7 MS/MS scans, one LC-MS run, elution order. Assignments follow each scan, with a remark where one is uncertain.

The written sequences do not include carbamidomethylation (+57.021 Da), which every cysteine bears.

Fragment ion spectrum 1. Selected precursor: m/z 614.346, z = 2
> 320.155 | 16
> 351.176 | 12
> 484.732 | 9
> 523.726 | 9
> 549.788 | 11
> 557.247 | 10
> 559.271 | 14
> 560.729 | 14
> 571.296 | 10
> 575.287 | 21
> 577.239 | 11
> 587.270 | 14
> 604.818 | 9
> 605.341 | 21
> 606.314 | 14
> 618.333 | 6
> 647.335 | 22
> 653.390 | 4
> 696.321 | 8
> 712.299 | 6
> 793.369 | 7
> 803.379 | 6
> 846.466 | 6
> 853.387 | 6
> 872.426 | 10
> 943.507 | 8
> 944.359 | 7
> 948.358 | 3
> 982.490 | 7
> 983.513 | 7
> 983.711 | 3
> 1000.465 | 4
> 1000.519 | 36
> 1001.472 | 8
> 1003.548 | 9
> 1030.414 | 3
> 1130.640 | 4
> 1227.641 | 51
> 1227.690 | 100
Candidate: VKGPTVAAGYHK (0.90)
Modifications: none; Formula: C56H90N16O15; Species: Caulobacter vibrioides; Precursor neutral mass: 1226.677 Da
Fragment matches: 1227.690: precursor; 1000.519: y10; 605.341: precursor-H2O 2+; 575.287: y5; 943.507: y9; 983.513: y10-NH3; 653.390: b7

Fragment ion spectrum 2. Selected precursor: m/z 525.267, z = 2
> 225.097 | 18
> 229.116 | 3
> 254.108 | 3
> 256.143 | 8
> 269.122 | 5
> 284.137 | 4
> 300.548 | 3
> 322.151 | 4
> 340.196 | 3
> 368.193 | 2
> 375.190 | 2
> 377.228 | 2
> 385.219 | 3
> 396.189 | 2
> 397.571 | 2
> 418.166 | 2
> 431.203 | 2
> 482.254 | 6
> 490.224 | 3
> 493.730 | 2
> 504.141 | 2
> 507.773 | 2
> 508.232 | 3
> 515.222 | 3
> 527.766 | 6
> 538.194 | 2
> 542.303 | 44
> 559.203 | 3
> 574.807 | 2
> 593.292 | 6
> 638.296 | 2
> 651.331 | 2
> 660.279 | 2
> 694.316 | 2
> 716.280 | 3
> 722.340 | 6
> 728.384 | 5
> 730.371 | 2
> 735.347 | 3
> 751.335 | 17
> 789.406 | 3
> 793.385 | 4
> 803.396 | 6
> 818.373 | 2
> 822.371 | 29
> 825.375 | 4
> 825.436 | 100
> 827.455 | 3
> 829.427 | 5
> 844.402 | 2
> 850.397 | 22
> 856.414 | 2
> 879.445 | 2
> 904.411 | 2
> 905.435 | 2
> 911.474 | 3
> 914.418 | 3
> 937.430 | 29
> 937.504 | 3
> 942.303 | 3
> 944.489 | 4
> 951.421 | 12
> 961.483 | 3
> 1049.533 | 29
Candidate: SHPWPGNVR (0.90)
Modifications: none; Formula: C47H68N16O12; Species: Caulobacter vibrioides; Precursor neutral mass: 1048.519 Da
Fragment matches: 825.436: y7; 542.303: y5; 1049.533: precursor; 225.097: b2; 269.122: int PGN; 728.384: y6; 322.151: b3; 508.232: b4; 490.224: b4-H2O; 368.193: int PGNV
Another precursor seems to contribute: VEAGGFDEAR (2+), giving 229.116: b2; 694.316: y6; 751.335: y7; 822.371: y8; 951.421: y9

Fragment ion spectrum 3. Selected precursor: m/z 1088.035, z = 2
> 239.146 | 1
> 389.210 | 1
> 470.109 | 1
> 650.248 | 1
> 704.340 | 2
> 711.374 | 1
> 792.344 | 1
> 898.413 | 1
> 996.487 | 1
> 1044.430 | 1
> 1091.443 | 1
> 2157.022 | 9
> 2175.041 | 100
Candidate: LANLSEHTANGTVYWENQK (0.60) or another sequence or form (0.40)
Precursor neutral mass: 2174.055 Da
Fragment matches: 2175.041: precursor; 704.340: y5; 389.210: y3

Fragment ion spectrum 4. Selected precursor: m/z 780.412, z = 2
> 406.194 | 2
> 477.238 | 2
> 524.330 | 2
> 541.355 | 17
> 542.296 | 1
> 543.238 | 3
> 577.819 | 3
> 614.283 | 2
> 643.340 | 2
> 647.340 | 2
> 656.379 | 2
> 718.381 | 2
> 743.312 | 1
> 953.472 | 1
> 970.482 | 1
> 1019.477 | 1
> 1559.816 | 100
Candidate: YIEALGAGEDPIRR (0.90)
Modifications: none; Formula: C68H110N20O22; Species: Caulobacter vibrioides; Precursor neutral mass: 1558.809 Da
Fragment matches: 1559.816: precursor; 541.355: y4; 577.819: y11 2+; 524.330: y4-NH3; 406.194: b3; 656.379: y5; 477.238: b4; 647.340: b6; 718.381: b7; 953.472: y9-NH3; 1019.477: b10; 542.296: y10 2+

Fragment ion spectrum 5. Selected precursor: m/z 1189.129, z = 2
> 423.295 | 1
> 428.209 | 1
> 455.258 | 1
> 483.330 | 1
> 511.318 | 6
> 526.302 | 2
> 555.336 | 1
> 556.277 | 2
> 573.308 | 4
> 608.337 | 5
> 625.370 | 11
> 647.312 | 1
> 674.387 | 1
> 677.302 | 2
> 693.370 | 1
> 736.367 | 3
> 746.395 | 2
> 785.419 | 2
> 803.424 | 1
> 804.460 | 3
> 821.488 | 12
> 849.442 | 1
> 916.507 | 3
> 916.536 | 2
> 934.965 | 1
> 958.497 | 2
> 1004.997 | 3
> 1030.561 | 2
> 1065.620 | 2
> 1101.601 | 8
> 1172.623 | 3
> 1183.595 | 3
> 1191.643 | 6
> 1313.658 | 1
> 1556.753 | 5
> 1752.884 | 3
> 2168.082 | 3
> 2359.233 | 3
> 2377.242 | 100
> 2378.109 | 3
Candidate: VLGVAANPVPFEPQPALSEAEGGK (0.90)
Modifications: none; Formula: C107H169N27O34; Species: Caulobacter vibrioides; Precursor neutral mass: 2376.243 Da
Fragment matches: 2377.242: precursor; 821.488: b9; 625.370: b7; 511.318: b6; 608.337: b7-NH3; 1556.753: y15; 1752.884: y17; 1183.595: y12; 804.460: b9-NH3; 1004.997: y20 2+; 677.302: y7; 958.497: y10; 1065.620: b11; 483.330: a6

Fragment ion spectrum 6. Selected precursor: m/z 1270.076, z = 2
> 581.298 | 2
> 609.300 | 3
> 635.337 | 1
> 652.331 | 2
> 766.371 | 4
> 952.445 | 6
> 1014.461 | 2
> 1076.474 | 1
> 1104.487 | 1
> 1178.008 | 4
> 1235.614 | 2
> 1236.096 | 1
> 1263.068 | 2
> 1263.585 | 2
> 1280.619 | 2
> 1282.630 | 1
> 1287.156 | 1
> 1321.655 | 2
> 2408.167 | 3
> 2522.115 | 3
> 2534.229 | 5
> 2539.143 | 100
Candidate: AIFGGYQNYDDETLWNYEGGVK (0.90)
Modifications: none; Formula: C116H159N27O38; Species: Caulobacter vibrioides; Precursor neutral mass: 2538.137 Da
Fragment matches: 2539.143: precursor; 952.445: y8; 1178.008: y20 2+; 766.371: y7; 609.300: b6; 1014.461: b9; 652.331: y6; 1104.487: y19 2+

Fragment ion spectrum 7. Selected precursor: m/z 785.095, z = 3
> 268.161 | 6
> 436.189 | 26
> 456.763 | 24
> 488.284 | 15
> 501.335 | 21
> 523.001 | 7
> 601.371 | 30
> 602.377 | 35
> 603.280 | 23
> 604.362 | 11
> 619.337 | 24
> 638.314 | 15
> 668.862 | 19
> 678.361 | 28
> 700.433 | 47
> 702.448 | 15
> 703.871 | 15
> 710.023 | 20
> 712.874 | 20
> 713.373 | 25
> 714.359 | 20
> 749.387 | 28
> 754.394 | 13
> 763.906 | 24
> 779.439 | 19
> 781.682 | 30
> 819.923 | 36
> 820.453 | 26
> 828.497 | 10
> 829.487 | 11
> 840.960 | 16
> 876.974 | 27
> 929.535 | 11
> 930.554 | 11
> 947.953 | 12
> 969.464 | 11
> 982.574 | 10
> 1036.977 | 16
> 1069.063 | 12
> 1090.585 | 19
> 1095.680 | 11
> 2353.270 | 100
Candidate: KDGSLHETTALSLATQVLEALR (0.90)
Modifications: none; Formula: C101H173N29O35; Species: Caulobacter vibrioides; Precursor neutral mass: 2352.263 Da
Fragment matches: 2353.270: precursor; 700.433: y6; 601.371: y5; 876.974: b17 2+; 713.373: b14 2+ isotope; 456.763: y8-NH3 2+; 712.874: b14 2+; 488.284: y4; 703.871: b14-H2O 2+; 638.314: b6; 754.394: b15-H2O 2+; 969.464: b9; 929.535: y8; 828.497: y7; 982.574: y9-H2O

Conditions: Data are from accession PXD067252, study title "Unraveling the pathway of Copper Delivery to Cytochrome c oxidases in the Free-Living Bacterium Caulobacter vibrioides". The biological material was derived from Caulobacter vibrioides NA1000. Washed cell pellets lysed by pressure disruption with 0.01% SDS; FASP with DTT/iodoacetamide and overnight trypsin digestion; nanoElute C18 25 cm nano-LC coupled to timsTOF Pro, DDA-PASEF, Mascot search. Conditions of this sample: strain: NA1000; material: whole cells. Proteolysis: trypsin. The instrument was timsTOF Pro.